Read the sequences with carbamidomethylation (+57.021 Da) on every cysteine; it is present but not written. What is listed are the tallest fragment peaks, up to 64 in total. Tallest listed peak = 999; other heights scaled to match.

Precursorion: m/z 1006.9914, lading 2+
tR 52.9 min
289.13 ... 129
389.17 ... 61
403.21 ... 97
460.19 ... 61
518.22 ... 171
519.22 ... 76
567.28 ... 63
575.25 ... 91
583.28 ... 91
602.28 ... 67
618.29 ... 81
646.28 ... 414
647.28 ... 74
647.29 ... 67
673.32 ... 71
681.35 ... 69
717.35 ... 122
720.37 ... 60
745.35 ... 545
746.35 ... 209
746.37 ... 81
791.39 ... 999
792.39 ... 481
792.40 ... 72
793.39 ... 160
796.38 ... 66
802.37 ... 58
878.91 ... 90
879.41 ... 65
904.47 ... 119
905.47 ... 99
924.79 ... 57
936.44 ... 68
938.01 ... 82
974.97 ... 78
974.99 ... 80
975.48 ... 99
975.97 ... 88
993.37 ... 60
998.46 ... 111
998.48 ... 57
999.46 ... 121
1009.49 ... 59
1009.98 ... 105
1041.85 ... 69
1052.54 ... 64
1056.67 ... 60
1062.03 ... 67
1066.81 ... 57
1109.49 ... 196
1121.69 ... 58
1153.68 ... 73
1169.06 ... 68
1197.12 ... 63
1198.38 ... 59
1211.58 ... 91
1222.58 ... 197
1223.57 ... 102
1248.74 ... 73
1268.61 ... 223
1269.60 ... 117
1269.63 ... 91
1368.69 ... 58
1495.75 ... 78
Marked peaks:
289.13: y2
791.39: y6
904.47: y7
1211.58: y9
1268.61: y10
1495.75: y13
878.91: y15^2
518.22: b4
575.25: b5
646.28: b6
745.35: b7
802.37: b8
1109.49: b10
1222.58: b11
618.29: a6
717.35: a7
519.22: b4 M+1
647.28: b6 M+1
746.35: b7 M+1
792.39: y6 M+1
1223.57: b11 M+1
1269.60: y10 M+1
Candidate peptides:
1. WAM[+15.9949]LGAVGCFLPEYLNR (confidence 98%)
Monoisotopic mass: 2011.9648 Da
Error: +1.7 ppm
Explained intensity: 60%
Cleavages seen: 9 of 16
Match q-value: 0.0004
Measured neutral mass: 2011.968 Da

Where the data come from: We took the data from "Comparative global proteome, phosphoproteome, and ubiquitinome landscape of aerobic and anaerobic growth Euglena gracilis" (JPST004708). This one is from Euglena gracilis. Experimental condition: strain: NIES-48; material: cells; treatment: aerobic; medium: nitrogen-free modified Cramer-Myers medium pH 3.5; extract: K-epsilon-GG ubiquitin remnant peptide enrichment; method: timsTOF HT, 60 min gradient, DDA. Protein digestion was performed with trypsin. Fragment m/z values are accurate only to about 0.5.